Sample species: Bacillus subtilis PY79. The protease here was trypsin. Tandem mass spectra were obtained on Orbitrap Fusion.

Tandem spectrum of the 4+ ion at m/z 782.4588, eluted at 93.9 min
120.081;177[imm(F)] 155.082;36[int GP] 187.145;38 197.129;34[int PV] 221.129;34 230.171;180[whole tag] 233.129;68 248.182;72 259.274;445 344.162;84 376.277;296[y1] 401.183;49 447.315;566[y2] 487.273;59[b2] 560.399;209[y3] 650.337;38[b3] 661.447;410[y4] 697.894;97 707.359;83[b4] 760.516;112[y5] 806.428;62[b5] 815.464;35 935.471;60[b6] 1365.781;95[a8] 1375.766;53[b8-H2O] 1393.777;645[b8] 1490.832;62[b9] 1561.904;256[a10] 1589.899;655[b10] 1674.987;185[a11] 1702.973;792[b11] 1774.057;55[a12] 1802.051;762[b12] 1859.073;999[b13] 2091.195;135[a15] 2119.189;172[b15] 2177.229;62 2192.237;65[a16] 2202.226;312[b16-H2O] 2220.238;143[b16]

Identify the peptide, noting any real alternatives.
[TMT6plex]-QEYGVETK[TMT6plex]PVIVGPYTFVTLAK[TMT6plex]
Match probability: 0.99

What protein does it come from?
5-methyltetrahydropteroyltriglutamate--homocysteine methyltransferase (metE, P80877), residues 147 to 168.

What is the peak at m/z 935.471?
Identity of m/z 935.471: b6 - the first 6 residues (QEYGVE), charge 1+.

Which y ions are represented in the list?
y1, y2, y3, y4 and y5.

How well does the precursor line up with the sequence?
The theoretical m/z is 782.4569, which gives an error of +2.4 ppm.